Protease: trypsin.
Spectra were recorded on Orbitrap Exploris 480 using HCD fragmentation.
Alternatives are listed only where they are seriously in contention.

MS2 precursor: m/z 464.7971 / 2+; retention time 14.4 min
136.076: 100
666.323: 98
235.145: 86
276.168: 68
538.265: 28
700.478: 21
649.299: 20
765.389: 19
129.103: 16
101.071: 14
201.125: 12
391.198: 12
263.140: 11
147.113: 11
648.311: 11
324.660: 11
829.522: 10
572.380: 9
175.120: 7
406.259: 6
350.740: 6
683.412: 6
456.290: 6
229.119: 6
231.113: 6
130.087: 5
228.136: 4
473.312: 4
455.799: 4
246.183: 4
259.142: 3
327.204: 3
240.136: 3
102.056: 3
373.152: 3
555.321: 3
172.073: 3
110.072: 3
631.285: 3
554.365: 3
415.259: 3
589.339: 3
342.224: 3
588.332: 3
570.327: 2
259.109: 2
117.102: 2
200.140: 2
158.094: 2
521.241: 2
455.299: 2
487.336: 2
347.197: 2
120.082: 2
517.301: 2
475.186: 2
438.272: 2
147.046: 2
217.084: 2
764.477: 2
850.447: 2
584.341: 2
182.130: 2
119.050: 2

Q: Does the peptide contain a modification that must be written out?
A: No reportable modification.

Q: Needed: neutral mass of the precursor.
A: 927.580 Da, i.e. (m/z − 1.00728) × 2.

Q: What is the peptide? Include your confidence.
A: VEKVNIVK
Estimated probability: 0.99

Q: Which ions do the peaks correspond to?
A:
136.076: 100 [unassigned]
666.323: 98 [unassigned]
235.145: 86 [unassigned]
276.168: 68 [unassigned]
538.265: 28 [unassigned]
700.478: 21 [y6]
649.299: 20 [unassigned]
765.389: 19 [unassigned]
129.103: 16 [y1-H2O]
101.071: 14 [unassigned]
201.125: 12 [a2]
391.198: 12 [unassigned]
263.140: 11 [unassigned]
147.113: 11 [y1]
648.311: 11 [unassigned]
324.660: 11 [unassigned]
829.522: 10 [y7]
572.380: 9 [y5]
175.120: 7 [unassigned]
406.259: 6 [y7-H2O^2]
350.740: 6 [y6^2]
683.412: 6 [b6]
456.290: 6 [b4]
229.119: 6 [b2]
231.113: 6 [unassigned]
130.087: 5 [y1-NH3]
228.136: 4 [unassigned]
473.312: 4 [y4]
455.799: 4 [prec-H2O^2]
246.183: 4 [y2]
259.142: 3 [unassigned]
327.204: 3 [unassigned]
240.136: 3 [unassigned]
102.056: 3 [imm. E]
373.152: 3 [unassigned]
555.321: 3 [unassigned]
172.073: 3 [unassigned]
110.072: 3 [unassigned]
631.285: 3 [unassigned]
554.365: 3 [unassigned]
415.259: 3 [y7^2]
589.339: 3 [unassigned]
342.224: 3 [y6-NH3^2]
588.332: 3 [unassigned]
570.327: 2 [b5]
259.109: 2 [unassigned]
117.102: 2 [unassigned]
200.140: 2 [unassigned]
158.094: 2 [unassigned]
521.241: 2 [unassigned]
455.299: 2 [y4-H2O]
487.336: 2 [unassigned]
347.197: 2 [unassigned]
120.082: 2 [unassigned]
517.301: 2 [unassigned]
475.186: 2 [unassigned]
438.272: 2 [b4-H2O]
147.046: 2 [unassigned]
217.084: 2 [unassigned]
764.477: 2 [b7-H2O]
850.447: 2 [unassigned]
584.341: 2 [unassigned]
182.130: 2 [unassigned]
119.050: 2 [unassigned]

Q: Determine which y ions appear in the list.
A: y1, y2, y4, y5, y6 and y7.

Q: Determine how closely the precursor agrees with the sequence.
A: Theoretical m/z = 464.7949, thus error = +4.7 ppm.

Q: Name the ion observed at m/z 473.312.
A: m/z 473.312, ion y4, the last 4 residues (NIVK), charge 1+.